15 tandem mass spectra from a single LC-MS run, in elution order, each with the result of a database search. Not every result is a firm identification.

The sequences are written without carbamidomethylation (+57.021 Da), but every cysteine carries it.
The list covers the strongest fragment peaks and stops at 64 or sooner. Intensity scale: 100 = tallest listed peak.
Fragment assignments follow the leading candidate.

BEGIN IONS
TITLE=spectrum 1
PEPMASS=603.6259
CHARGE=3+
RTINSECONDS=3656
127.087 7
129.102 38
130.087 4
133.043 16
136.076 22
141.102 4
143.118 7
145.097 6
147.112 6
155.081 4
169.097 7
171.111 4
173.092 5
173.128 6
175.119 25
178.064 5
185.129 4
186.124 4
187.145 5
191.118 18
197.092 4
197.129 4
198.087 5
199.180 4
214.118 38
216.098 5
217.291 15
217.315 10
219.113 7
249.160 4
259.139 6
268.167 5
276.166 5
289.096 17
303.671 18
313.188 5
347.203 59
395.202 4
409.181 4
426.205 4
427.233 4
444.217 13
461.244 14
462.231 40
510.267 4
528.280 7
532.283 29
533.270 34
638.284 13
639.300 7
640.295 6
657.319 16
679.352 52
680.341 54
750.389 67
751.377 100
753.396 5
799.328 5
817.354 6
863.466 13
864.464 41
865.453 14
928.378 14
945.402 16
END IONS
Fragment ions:
m/z 133.043: immonium C(cam)
m/z 145.097: internal AT-CO
m/z 155.081: internal AT-H2O
m/z 173.092: internal AT
m/z 175.119: y1
m/z 185.129: internal IA
m/z 186.124: a2
m/z 191.118: internal AF-CO
m/z 197.092: b2-NH3
m/z 198.087: internal NT-H2O
m/z 214.118: b2
m/z 216.098: internal NT
m/z 219.113: internal AF
m/z 259.139: y2-NH3
m/z 276.166: y2
m/z 289.096: internal CQ
m/z 313.188: b3
m/z 347.203: y3
m/z 427.233: b4
m/z 444.217: y4-H2O
m/z 462.231: y4
m/z 510.267: b5-H2O
m/z 528.280: b5
m/z 533.270: y5
m/z 639.300: b6-H2O
m/z 640.295: b6-NH3
m/z 657.319: b6
m/z 680.341: y6
m/z 751.377: y7
m/z 799.328: b7-H2O
m/z 817.354: b7
m/z 864.464: y8
m/z 928.378: b8-NH3
m/z 945.402: b8
Sequence: VNVNTECQIAFAN[Deamidated]ATR
Confidence in the match: 0.95
Close rivals: nothing close
PTMs: deamidation on N13 | Monoisotopic mass: 1807.8523 Da | Share of listed intensity explained: 60% | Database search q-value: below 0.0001

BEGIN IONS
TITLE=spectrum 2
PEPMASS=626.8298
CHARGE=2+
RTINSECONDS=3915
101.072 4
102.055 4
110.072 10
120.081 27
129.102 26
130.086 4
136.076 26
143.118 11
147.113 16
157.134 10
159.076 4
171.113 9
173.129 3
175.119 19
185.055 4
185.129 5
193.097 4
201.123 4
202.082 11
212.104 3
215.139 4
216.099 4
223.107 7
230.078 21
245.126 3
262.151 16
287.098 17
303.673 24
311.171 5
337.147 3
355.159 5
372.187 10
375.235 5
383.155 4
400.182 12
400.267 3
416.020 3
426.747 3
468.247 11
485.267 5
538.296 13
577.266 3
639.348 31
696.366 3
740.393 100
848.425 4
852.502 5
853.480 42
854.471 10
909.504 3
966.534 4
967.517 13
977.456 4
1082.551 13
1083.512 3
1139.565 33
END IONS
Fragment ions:
m/z 136.076: immonium Y
m/z 143.118: a2
m/z 171.113: b2
m/z 173.129: internal IS-CO
m/z 175.119: y1
m/z 201.123: internal IS
m/z 202.082: internal N[Deamidated]N-CO
m/z 215.139: internal IT
m/z 230.078: internal N[Deamidated]N
m/z 245.126: y2-NH3
m/z 262.151: y2
m/z 287.098: internal GN[Deamidated]N
m/z 311.171: y5-H2O++
m/z 372.187: a4
m/z 375.235: y3
m/z 383.155: b4-NH3
m/z 400.182: b4
m/z 538.296: y4
m/z 639.348: y5
m/z 740.393: y6
m/z 853.480: y7
m/z 967.517: y8
m/z 1082.551: y9
m/z 1139.565: y10
Sequence: LGN[Deamidated]NITTYISR
Confidence in the match: 0.90
Close rivals: LGNN[Deamidated]ITTYISR (0.05)
PTMs: deamidation on N3 | Monoisotopic mass: 1251.6459 Da | Share of listed intensity explained: 65% | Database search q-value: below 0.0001

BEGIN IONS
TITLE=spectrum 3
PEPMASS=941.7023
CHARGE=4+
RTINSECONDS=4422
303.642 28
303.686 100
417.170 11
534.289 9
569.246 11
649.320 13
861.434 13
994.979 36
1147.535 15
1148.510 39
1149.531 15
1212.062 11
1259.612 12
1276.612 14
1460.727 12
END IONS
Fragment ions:
m/z 417.170: b5
m/z 534.289: y5
m/z 649.320: y6
m/z 994.979: y20++
m/z 1148.510: y11
m/z 1276.612: y12
m/z 1460.727: y14
Sequence: GSSNATVLGDDNVIGNNFGSGNNVAIKGDNNVN[Deamidated]SNSVK
Confidence in the match: 0.25
Close rivals: GSSNATVLGDDNVIGNNFGSGNNVAIKGDN[Deamidated]NVNSNSVK (0.25)

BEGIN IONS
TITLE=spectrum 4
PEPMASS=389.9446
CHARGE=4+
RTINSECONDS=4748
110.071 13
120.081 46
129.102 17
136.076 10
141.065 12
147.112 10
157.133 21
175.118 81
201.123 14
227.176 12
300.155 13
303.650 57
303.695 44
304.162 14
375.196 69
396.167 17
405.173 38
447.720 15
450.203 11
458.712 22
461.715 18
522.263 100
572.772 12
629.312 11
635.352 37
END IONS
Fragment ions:
m/z 120.081: immonium F
m/z 157.133: a2
m/z 175.118: y1
m/z 227.176: internal LL
m/z 300.155: b3
m/z 304.162: y2
m/z 375.196: y3
m/z 450.203: y7-NH3++
m/z 458.712: y7++
m/z 461.715: b8++
m/z 522.263: y4
m/z 572.772: y9++
m/z 629.312: y10++
m/z 635.352: y5
Sequence: IADLLDKDIFAER with a calcium ion in place of two protons (+37.947 Da) (unlocalised)
Confidence in the match: 0.90
Close rivals: nothing close

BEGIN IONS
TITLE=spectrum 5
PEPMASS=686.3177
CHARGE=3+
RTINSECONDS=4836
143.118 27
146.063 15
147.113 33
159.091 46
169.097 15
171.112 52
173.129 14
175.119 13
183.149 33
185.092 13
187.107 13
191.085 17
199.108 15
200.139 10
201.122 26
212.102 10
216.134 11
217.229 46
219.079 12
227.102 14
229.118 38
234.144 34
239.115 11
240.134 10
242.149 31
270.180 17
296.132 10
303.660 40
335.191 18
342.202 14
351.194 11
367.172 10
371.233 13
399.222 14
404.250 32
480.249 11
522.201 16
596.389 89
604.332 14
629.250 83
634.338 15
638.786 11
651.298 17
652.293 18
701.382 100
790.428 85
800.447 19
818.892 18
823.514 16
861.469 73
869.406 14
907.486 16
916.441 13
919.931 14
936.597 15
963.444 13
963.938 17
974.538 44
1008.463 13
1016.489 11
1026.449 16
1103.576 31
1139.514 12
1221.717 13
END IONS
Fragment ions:
m/z 147.113: y1
m/z 191.085: a2
m/z 216.134: y2-H2O
m/z 219.079: b2
m/z 234.144: y2
m/z 351.194: y7++
m/z 404.250: y4
m/z 604.332: y6
m/z 701.382: y7
m/z 800.447: y8
m/z 818.892: y16++
m/z 869.406: y17++
m/z 919.931: y18++
m/z 963.444: y19++
m/z 963.938: y19++ iso1
Sequence: MSTTGIEVEGVDVPAEGLSK + a calcium ion in place of two protons (+37.947 Da) (site open)
Confidence in the match: 0.90
Close rivals: nothing close

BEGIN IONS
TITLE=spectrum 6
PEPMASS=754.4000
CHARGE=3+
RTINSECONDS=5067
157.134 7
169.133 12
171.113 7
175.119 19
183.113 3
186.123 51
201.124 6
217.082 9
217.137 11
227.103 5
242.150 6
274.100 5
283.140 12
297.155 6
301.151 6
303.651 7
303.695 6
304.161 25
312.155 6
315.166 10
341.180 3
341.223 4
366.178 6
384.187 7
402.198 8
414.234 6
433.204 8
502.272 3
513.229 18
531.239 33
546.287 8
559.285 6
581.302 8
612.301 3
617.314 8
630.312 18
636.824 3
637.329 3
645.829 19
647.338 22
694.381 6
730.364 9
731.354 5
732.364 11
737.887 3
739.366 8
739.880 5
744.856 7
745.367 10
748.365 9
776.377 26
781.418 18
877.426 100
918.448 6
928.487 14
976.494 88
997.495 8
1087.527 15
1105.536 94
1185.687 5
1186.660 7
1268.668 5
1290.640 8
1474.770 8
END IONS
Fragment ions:
m/z 175.119: y1
m/z 559.285: b5-H2O
m/z 581.302: y5
m/z 694.381: y6
m/z 739.880: b13++
m/z 781.418: y7
m/z 928.487: y8
m/z 1268.668: y11
Sequence: EGYKVDVLSPDKFSIATFSR selected as M+2
Confidence in the match: 0.85
Close rivals: nothing close
PTMs: none | Monoisotopic mass: 2258.1583 Da | Share of listed intensity explained: 9% | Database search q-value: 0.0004

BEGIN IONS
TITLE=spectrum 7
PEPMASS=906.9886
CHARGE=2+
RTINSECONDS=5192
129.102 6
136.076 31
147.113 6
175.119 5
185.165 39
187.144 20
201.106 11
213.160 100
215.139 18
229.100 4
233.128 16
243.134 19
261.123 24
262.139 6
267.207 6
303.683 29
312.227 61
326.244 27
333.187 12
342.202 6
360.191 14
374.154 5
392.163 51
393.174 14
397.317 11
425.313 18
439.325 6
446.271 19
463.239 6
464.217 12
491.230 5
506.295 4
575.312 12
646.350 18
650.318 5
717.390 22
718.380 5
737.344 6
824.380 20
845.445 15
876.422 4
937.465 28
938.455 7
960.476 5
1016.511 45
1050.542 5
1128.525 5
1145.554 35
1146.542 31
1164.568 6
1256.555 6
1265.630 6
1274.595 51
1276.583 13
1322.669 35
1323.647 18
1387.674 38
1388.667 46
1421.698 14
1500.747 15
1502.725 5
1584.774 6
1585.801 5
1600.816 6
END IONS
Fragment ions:
m/z 175.119: y1
m/z 185.165: a2
m/z 213.160: b2
m/z 215.139: internal LE-CO
m/z 243.134: internal LE
m/z 312.227: b3
m/z 326.244: internal LVI
m/z 333.187: y3
m/z 397.317: a4
m/z 425.313: b4
m/z 439.325: internal LVIL
m/z 446.271: y4
m/z 575.312: y5
m/z 646.350: y6
m/z 717.390: y7
m/z 845.445: y8
m/z 1016.511: y10
m/z 1128.525: y11-NH3
m/z 1145.554: y11
m/z 1274.595: y12
m/z 1387.674: y13
m/z 1388.667: y13 iso1
m/z 1500.747: y14
Sequence: VLVILEEGNQAAELSAR selected as M+1
Confidence in the match: 0.60
Close rivals: nothing close

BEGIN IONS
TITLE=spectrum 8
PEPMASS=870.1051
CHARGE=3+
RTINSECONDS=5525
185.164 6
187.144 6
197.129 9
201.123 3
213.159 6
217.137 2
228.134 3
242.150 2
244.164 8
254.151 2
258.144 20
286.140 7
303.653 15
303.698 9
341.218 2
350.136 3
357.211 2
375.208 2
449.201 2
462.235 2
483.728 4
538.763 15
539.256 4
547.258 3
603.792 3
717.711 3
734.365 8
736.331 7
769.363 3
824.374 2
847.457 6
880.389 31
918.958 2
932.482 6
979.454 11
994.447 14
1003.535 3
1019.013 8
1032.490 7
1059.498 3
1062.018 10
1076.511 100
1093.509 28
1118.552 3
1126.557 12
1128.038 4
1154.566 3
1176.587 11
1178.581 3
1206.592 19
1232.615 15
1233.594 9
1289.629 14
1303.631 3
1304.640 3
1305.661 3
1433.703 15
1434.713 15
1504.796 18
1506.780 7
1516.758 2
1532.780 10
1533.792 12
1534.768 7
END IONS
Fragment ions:
m/z 185.164: internal LV-CO
m/z 197.129: internal VP
m/z 213.159: internal LV
m/z 228.134: internal NI
m/z 254.151: internal GVP
m/z 258.144: b3
m/z 341.218: internal IVAG
m/z 357.211: b4
m/z 538.763: y11++
m/z 736.331: y7
m/z 880.389: y9
m/z 979.454: y10
m/z 994.447: b10
m/z 1059.498: y11-NH3
m/z 1062.018: y22++
m/z 1076.511: y11
m/z 1093.509: b11
m/z 1126.557: y23++
m/z 1206.592: b12
m/z 1232.615: y13
m/z 1303.631: y14
m/z 1304.640: p++
m/z 1305.661: b13
m/z 1433.703: b15
m/z 1434.713: b15 iso1
m/z 1504.796: a16
m/z 1532.780: b16
m/z 1533.792: b16 iso1
Sequence: SGLVESGDNIVIVAGVPVGSGGTNTMR plus a sodium ion in place of a proton (+21.982 Da), site not determined
Confidence in the match: 0.90
Close rivals: nothing close

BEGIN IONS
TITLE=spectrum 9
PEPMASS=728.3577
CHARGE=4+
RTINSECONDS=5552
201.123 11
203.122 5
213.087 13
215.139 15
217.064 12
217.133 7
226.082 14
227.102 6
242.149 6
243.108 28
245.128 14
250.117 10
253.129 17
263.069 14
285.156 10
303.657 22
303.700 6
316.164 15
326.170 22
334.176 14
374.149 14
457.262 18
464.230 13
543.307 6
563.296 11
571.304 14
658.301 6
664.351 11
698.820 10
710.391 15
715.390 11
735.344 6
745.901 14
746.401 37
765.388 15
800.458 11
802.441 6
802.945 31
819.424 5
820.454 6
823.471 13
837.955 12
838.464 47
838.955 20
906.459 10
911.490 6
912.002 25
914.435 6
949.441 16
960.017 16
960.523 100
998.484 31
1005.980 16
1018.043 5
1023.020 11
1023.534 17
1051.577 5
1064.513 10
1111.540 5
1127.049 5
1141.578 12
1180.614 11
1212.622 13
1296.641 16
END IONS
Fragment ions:
m/z 226.082: b2-NH3
m/z 243.108: b2
m/z 374.149: b3
m/z 658.301: b6
m/z 949.441: y16++
m/z 998.484: y8
m/z 1005.980: y17++
m/z 1296.641: y11
Sequence: NQMVNALQLAMDFHGQLPQEDRPEK selected as M+1
Confidence in the match: 0.85
Close rivals: nothing close
PTMs: none | Monoisotopic mass: 2908.3960 Da | Share of listed intensity explained: 15% | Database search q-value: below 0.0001

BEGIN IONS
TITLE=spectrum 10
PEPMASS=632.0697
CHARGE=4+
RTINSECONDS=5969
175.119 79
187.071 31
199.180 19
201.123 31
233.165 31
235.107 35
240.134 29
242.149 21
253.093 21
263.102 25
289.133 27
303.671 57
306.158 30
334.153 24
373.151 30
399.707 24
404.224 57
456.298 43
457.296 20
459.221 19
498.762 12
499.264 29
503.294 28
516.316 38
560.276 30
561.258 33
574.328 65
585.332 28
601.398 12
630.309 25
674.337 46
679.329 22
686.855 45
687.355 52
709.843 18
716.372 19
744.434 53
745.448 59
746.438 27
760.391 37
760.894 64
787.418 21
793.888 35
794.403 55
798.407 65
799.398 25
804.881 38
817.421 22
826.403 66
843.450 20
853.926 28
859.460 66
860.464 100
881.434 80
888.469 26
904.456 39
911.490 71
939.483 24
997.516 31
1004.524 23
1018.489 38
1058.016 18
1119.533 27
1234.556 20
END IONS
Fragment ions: none
Sequence: unidentified

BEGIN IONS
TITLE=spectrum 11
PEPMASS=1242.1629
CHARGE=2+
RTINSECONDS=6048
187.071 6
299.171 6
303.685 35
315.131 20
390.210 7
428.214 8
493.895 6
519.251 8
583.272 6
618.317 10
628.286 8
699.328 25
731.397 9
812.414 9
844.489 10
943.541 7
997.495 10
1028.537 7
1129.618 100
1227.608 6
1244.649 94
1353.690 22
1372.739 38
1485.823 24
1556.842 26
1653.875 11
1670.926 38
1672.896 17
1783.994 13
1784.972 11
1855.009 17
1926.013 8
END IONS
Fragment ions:
m/z 187.071: b2
m/z 299.171: internal AIN
m/z 315.131: b3
m/z 390.210: y3
m/z 428.214: b4
m/z 519.251: y4
m/z 618.317: y5
m/z 628.286: b6
m/z 699.328: b7
m/z 731.397: y6
m/z 812.414: b8
m/z 844.489: y7
m/z 943.541: y8
m/z 997.495: b10
m/z 1129.618: y10
m/z 1227.608: y11-NH3
m/z 1244.649: y11
m/z 1353.690: b13
m/z 1372.739: y12
m/z 1485.823: y13
m/z 1556.842: y14
m/z 1653.875: y15-NH3
m/z 1670.926: y15
m/z 1783.994: y16
m/z 1855.009: y17
Sequence: GEQLEAAINALKN[Deamidated]GEVLLVENTR selected as M+1
Confidence in the match: 0.90
Close rivals: nothing close
PTMs: deamidation on N13 | Monoisotopic mass: 2481.3075 Da | Share of listed intensity explained: 86%

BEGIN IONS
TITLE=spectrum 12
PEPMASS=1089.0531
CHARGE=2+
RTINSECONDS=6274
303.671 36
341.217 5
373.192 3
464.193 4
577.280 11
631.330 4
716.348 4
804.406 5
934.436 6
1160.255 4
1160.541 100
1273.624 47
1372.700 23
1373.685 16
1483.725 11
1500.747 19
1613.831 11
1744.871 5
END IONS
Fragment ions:
m/z 341.217: internal LQV
m/z 373.192: internal MLQ
m/z 804.406: b8
m/z 934.436: y8
m/z 1160.541: y10
m/z 1273.624: y11
m/z 1372.700: y12
m/z 1483.725: y13-NH3
m/z 1500.747: y13
m/z 1613.831: y14
m/z 1744.871: y15
Sequence: VAGGFMLQVLPEASEEEITR selected as M+1
Confidence in the match: 0.90
Close rivals: nothing close
PTMs: none | Monoisotopic mass: 2175.0882 Da | Share of listed intensity explained: 75% | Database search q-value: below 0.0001

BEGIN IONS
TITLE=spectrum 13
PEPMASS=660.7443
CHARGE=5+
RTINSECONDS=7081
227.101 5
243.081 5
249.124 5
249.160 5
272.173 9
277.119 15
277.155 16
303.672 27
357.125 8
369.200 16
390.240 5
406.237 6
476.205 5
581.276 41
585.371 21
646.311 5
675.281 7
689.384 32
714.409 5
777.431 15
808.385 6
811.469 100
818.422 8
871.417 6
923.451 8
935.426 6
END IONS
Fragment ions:
m/z 406.237: y7++
m/z 585.371: y5
m/z 714.409: y6
m/z 811.469: y7
Sequence: SPLELIDLGDIELLM[Oxidation]LQQEGYTPEDILPK selected as M+1
Confidence in the match: 0.30
Close rivals: nothing close

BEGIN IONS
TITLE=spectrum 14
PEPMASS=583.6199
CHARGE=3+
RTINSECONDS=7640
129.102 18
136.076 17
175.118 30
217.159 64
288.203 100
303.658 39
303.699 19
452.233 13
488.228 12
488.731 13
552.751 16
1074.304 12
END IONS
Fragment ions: none
Sequence: unknown

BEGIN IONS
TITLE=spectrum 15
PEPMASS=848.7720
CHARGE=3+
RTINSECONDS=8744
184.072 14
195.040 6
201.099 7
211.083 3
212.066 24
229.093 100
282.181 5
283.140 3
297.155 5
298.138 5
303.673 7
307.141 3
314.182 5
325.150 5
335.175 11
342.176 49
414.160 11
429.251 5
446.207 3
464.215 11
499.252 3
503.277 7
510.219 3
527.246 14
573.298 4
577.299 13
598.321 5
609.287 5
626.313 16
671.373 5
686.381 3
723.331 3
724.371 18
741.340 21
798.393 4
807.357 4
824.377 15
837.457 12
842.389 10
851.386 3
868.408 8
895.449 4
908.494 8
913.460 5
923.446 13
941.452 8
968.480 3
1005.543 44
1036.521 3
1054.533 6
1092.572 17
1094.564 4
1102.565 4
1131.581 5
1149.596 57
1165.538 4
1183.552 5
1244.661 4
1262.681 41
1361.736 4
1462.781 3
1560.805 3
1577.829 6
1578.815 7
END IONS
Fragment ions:
m/z 201.099: a2
m/z 211.083: b2-H2O
m/z 212.066: b2-NH3
m/z 229.093: b2
m/z 282.181: internal PAL
m/z 314.182: a3
m/z 325.150: b3-NH3
m/z 335.175: y3
m/z 342.176: b3
m/z 414.160: internal PSN[Deamidated]N
m/z 429.251: internal PALF
m/z 446.207: y4-H2O
m/z 464.215: y4
m/z 503.277: y9++
m/z 527.246: internal PSN[Deamidated]NL
m/z 577.299: y5
m/z 626.313: internal PSN[Deamidated]NLV
m/z 671.373: internal PALFLE
m/z 724.371: y6
m/z 837.457: y7
m/z 851.386: b8-NH3
m/z 868.408: b8
m/z 908.494: y8
m/z 1005.543: y9
m/z 1092.572: y10
m/z 1131.581: y11-H2O
m/z 1149.596: y11
m/z 1165.538: b11-H2O
m/z 1183.552: b11
m/z 1244.661: y12-H2O
m/z 1262.681: y12
m/z 1361.736: y13
m/z 1462.781: y14
m/z 1560.805: y15-NH3
m/z 1577.829: y15
Sequence: NNIPSN[Deamidated]NLVDTVIGSPALFLEGMK
Confidence in the match: 0.45
Close rivals: NNIPSNN[Deamidated]LVDTVIGSPALFLEGMK (0.25)

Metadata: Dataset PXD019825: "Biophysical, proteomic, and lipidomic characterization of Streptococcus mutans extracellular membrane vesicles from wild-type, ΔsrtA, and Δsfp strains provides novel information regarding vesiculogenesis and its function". Origin (species): Streptococcus mutans serotype C. Conditions of this sample: material: cytoplasmic membrane; medium: Terleckyj defined medium; genotype: wild type. For digestion, trypsin was used. The mass spectrometer used for acquisition was Q Exactive HF.